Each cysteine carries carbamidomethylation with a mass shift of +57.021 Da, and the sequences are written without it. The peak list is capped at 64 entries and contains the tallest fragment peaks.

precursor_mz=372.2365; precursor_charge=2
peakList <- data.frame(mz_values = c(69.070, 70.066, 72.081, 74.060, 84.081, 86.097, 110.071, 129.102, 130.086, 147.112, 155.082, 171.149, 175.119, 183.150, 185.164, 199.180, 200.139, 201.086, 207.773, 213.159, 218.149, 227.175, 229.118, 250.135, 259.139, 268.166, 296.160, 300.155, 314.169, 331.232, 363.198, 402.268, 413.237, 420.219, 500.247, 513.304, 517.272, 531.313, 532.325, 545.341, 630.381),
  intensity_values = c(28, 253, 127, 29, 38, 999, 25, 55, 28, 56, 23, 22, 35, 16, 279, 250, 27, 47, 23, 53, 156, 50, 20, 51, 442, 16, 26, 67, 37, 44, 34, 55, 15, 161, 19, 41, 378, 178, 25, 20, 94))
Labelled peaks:
147.112 y1
218.149 y2
331.232 y3
402.268 y4
531.313 y5
630.381 y6
213.159 b2
413.237 b4
129.102 y1-H2O
130.086 y1-NH3
200.139 y2-H2O
513.304 y5-H2O
185.164 a2
201.086 int EA
229.118 int VE
296.160 int EAI-H2O
300.155 int VEA
314.169 int EAI
72.081 immonium V
84.081 immonium K-NH3
86.097 immonium L/I
Shortlist: {"IVEAIAK": "almost certain"}
PTMs: none
Formula: C34H62N8O10
Theoretical neutral mass: 742.4589 Da
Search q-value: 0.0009
Protein: Beta-ketoacyl-[acyl-carrier-protein] synthase III (fabH, A0A9R0NU14)
Protein positions: 255-261
Protein's organism: Amycolatopsis mediterranei

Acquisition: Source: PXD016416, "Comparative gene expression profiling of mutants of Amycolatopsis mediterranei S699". This one is from Amycolatopsis mediterranei S699. Recorded for this sample: material: cells. Protease for the digest: trypsin. MS used: Q Exactive.